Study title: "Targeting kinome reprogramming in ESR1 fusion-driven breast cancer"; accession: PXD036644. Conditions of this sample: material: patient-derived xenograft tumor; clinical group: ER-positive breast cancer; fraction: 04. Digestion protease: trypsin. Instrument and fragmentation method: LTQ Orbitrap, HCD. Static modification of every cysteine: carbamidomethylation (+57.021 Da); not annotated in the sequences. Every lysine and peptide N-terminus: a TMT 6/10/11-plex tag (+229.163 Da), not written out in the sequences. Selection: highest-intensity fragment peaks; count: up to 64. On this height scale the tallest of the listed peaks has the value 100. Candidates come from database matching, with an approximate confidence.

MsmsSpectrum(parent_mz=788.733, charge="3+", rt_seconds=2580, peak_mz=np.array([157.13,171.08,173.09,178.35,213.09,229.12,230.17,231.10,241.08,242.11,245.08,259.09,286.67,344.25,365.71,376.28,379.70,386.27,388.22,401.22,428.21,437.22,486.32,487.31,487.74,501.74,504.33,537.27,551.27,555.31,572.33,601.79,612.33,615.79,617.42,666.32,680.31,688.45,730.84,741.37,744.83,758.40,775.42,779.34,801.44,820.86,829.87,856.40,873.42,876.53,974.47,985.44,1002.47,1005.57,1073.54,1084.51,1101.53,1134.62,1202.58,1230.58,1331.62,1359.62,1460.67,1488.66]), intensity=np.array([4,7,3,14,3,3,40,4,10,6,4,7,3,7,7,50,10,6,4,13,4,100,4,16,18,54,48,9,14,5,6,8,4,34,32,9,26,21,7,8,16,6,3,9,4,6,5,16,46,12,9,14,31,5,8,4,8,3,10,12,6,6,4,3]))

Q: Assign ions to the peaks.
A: 376.28 = y1 +K; 504.33 = y2 +Q; 617.42 = y3 +L; 688.45 = y4 +A; 876.53 = y6 +ST; 1005.57 = y7 +E; 1134.62 = y8 +E; 386.27 = b1 +R; 572.33 = b3 +GE; 286.67 = b3^2; 758.40 = b5 +GE; 379.70 = b5^2; 873.42 = b6 +D; 437.22 = b6^2; 1002.47 = b7 +E; 501.74 = b7^2; 1101.53 = b8 +V; 551.27 = b8^2; 1230.58 = b9 +E; 615.79 = b9^2; 1359.62 = b10 +E; 680.31 = b10^2; 1488.66 = b11 +E; 744.83 = b11^2; 486.32 = y2-18; 487.31 = y2-17; 555.31 = b3-17; 612.33 = b4-17; 741.37 = b5-17; 856.40 = b6-17; 428.21 = b6-18^2; 985.44 = b7-17; 1084.51 = b8-17; 779.34 = b12-18^2; 829.87 = b13-18^2; 974.47 = a7; 1073.54 = a8; 1202.58 = a9; 1331.62 = a10; 1460.67 = a11; 173.09 = int. TA; 229.12 = int. EV; 231.10 = int. EE-28; 241.08 = int. EE-18; 245.08 = int. ED; 259.09 = int. EE; 230.17 = tag ion

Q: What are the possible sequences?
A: RGEGEDEVEEESTALQK
Estimated confidence: 99%